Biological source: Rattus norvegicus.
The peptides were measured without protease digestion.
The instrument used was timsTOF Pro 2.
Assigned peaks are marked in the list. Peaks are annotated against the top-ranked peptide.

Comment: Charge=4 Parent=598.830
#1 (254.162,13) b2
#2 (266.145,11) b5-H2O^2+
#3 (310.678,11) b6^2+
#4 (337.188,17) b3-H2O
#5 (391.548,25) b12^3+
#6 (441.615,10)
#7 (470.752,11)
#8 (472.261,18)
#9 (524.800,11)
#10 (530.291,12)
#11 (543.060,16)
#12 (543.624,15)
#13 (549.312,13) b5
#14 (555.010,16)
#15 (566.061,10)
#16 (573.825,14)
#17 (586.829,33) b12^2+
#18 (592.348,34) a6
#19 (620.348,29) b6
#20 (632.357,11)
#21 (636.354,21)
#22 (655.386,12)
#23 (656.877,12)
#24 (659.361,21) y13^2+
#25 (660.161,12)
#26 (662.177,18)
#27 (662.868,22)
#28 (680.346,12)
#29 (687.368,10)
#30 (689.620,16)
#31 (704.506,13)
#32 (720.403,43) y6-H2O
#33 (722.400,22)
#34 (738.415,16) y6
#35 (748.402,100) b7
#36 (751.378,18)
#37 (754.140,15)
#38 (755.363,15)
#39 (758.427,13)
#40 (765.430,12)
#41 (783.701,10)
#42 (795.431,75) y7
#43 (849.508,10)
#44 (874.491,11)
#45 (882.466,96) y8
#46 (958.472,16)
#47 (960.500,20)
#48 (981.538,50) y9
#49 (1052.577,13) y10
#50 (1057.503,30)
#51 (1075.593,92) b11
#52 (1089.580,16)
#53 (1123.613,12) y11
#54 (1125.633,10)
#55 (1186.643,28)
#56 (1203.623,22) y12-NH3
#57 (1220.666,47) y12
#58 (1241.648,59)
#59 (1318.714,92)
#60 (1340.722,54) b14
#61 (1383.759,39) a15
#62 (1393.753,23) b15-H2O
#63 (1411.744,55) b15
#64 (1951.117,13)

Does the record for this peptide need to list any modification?
No modification to report.

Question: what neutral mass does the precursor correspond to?
2391.291 Da, which is the difference m/z − 1.00728 multiplied by 4.

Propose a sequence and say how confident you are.
- PRTPPAQKGAAPPAAVSGHRELAL (99%)

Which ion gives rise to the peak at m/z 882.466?
The ion y8 accounts for m/z 882.466: the last 8 residues (SGHRELAL), charge 1+.

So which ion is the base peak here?
The signal at m/z 748.402 is annotated b7: the first 7 residues (PRTPPAQ), charge 1+.

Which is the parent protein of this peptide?
Microtubule-associated protein 1A (Map1a, P34926), residues 502 to 525 (other genes whose proteins hold it: 2).

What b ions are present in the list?
b2, b5, b6, b7, b11, b12, b14 and b15.